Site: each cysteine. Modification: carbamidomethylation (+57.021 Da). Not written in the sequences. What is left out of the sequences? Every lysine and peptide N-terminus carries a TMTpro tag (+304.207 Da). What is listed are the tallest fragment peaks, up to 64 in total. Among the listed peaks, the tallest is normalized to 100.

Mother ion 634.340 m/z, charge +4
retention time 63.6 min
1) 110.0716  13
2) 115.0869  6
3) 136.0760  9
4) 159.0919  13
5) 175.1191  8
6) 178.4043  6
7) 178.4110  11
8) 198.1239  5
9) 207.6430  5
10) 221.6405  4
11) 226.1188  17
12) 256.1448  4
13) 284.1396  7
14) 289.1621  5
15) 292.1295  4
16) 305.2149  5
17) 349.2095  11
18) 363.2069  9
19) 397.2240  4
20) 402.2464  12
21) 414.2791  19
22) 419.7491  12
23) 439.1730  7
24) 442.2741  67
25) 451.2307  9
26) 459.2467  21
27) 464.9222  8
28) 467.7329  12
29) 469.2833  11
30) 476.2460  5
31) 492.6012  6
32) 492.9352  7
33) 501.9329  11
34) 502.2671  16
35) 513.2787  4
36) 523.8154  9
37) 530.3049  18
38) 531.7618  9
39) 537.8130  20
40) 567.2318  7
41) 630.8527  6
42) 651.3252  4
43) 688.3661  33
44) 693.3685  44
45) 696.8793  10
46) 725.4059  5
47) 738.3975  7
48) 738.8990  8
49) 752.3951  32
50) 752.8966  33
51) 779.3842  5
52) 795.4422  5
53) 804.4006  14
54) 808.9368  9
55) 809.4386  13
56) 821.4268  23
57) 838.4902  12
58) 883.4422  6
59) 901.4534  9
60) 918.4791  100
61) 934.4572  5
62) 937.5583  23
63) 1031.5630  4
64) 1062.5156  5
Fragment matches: imm H (110.0716), imm Y (136.0760), imm W (159.0919), y1+ (175.1191), internal PQ-CO (198.1239), b1++ (221.6405), internal PQ (226.1188), internal PW-CO (256.1448), internal PW (284.1396), y2+ (289.1621), internal QY (292.1295), cleaved tag (305.2149), b3++ (363.2069), internal PWI (397.2240), y3+ (402.2464), a1+ (414.2791), b4++ (419.7491), internal HWD (439.1730), b1+ (442.2741), y7-NH3++ (451.2307), b8+++ (459.2467), b5++ (469.2833), b9+++ (501.9329), internal LPQY (502.2671), y4-NH3+ (513.2787), y4+ (530.3049), b6++ (537.8130), internal HWDQ (567.2318), b7++ (630.8527), b8++ (688.3661), y5+ (693.3685), b3+ (725.4059), b9++ (752.3951), b9++ isotope (752.8966), y6-NH3+ (804.4006), b10++ (808.9368), b10++ isotope (809.4386), y6+ (821.4268), b4+ (838.4902), y7-NH3+ (901.4534), y7+ (918.4791), b5+ (937.5583), y8+ (1031.5630)
Possible identities: {"HPWIVHWDQLPQYQLNR": "99%"}
Modifications: only the fixed ones
Explained intensity: 82%
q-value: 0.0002
Taxon: Homo sapiens
Measured neutral mass: 2533.331 Da
Stretches of unproven order: P2-W3

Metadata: This one is from Homo sapiens. The sample: strain: HCT116; material: cell lysate; extract: soluble fraction after 48-58 °C heat gradient; multiplexed treatments: water control, O-acetyl-ADP-ribose, ADP-ribose, nicotinamide, NAD, AMP (1 mM each). Protease: trypsin. Instrument: Orbitrap Fusion Lumos, HCD.